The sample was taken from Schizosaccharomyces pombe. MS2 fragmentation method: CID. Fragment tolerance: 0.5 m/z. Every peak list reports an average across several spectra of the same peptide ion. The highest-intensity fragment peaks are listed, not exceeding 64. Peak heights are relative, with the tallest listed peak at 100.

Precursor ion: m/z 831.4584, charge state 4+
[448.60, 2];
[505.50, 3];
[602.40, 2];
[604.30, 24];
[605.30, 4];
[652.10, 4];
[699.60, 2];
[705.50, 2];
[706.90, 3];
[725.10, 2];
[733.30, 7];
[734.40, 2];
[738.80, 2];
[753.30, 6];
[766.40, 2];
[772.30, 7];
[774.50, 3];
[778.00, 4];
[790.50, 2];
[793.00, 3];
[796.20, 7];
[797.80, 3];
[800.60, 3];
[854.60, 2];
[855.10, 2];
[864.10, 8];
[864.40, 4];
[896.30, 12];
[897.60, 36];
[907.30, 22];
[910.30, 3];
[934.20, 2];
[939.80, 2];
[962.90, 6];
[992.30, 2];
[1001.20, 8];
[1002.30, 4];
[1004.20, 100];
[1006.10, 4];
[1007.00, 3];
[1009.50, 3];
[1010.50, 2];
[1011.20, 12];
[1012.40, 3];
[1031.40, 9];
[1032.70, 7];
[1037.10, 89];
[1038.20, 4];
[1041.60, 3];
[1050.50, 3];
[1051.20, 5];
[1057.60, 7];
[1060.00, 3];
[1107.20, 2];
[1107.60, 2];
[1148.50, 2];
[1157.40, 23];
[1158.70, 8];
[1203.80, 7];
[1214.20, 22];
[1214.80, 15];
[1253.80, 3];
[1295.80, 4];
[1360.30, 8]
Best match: TIVPIASIYKPLNERPDLPPVLYEPVTC(cam)K
Reliability: confident
Not ruled out: n/a
Mods: carbamidomethylation on C28
Chemical formula: C154H248N36O43S
Share of listed intensity explained: 59%
Stretches of unproven order: T1-I2, P4-L18, P19-V21, P25-K29
Interpreted peaks: y5+ (604.30); y5+ iso1 (605.30); y6+ (733.30); y6+ iso1 (734.40); y7+ (896.30); b24+++ (907.30); y26+++ (1004.20); y8+ (1009.50); y8+ iso1 (1010.50); b18++ (1011.20); y27+++ (1037.10); b21++ (1157.40); b22++ (1214.20); b23++ (1295.80); b24++ (1360.30)